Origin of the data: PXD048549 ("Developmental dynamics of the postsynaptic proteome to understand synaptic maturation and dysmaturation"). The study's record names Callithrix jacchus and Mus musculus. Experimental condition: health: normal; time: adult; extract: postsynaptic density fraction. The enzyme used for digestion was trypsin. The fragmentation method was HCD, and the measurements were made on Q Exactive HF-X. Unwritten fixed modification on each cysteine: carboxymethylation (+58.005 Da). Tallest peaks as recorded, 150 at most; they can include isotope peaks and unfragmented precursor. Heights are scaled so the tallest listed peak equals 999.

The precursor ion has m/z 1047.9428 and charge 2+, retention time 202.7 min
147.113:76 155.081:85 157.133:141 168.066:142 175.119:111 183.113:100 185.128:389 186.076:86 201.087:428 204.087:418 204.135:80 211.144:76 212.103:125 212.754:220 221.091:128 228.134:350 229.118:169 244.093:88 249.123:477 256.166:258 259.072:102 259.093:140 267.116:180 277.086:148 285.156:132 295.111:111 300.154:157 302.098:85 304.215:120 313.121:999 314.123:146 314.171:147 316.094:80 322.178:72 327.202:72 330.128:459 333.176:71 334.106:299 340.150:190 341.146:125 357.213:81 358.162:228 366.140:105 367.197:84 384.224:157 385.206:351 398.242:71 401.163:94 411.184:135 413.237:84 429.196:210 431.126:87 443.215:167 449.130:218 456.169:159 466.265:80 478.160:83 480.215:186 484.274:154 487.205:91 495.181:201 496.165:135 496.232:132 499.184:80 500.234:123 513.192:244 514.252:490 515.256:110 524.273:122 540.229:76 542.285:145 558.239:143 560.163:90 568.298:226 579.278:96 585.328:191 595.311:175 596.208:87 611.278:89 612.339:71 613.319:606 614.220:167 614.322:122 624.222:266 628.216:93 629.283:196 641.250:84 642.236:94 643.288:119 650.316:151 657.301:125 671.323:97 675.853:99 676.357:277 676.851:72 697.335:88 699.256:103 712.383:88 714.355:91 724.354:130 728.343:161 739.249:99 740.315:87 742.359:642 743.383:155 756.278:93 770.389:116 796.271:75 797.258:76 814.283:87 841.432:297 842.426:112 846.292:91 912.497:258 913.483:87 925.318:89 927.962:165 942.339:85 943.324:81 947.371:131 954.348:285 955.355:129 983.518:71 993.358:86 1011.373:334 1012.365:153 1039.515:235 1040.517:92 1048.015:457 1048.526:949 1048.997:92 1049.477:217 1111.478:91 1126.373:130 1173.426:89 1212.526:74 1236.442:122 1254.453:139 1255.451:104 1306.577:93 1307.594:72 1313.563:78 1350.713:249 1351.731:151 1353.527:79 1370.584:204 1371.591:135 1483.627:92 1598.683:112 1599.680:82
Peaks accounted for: [(313.121, "y2 +M[Oxidation]F"), (499.184, "y4 +GE"), (614.220, "y5 +D"), (954.348, "y8 +PNE"), (1011.373, "y9 +G"), (1254.453, "y11 +QD"), (1353.527, "y12 +V"), (185.128, "b2 +AL"), (256.166, "b3 +A"), (385.206, "b4 +E"), (514.252, "b5 +E"), (613.319, "b6 +V"), (742.359, "b7 +E"), (841.432, "b8 +V"), (249.123, "y2-CH4SO"), (295.111, "y2-H2O"), (596.208, "y5-H2O"), (947.371, "y9-CH4SO"), (993.358, "y9-H2O"), (1236.442, "y11-H2O"), (367.197, "b4-H2O"), (496.232, "b5-H2O"), (595.311, "b6-H2O"), (724.354, "b7-H2O"), (157.133, "a2"), (357.213, "a4"), (585.328, "a6"), (302.098, "int(EDG)"), (314.171, "int(LAE)"), (316.094, "int(GEM[Oxidation]-H2O)"), (330.128, "int(AEE)"), (334.106, "int(GEM[Oxidation])"), (340.150, "int(EEV-H2O)"), (341.146, "int(PNE)"), (358.162, "int(EEV)"), (429.196, "int(AEEV)"), (443.215, "int(LAEE)"), (456.169, "int(PNED)"), (487.205, "int(EEVE)"), (513.192, "int(PNEDG)"), (642.236, "int(PNEDGE)"), (314.123, "y2 M+1"), (515.256, "b5 M+1"), (614.322, "b6 M+1"), (955.355, "y8 M+1"), (1255.451, "y11 M+1")]
Call: ALAEEVEVQDGPNEDGEM[Oxidation]F [99%]
PTMs: oxidation on M18 | Mass error: -1.2 ppm | Matched intensity: 41% | Cleavages seen: 12 of 18 | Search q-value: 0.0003 | Source protein: Cytochrome c1, heme protein, mitochondrial (CYC1, F7HJT0) | Taxon: Callithrix jacchus | Observed mass: 2093.871 Da | Peptide ends: one end was not made by the enzyme | Order not shown by the fragments: A1-L2, Q9-D10, P12-E14, G16-E17, M18-F19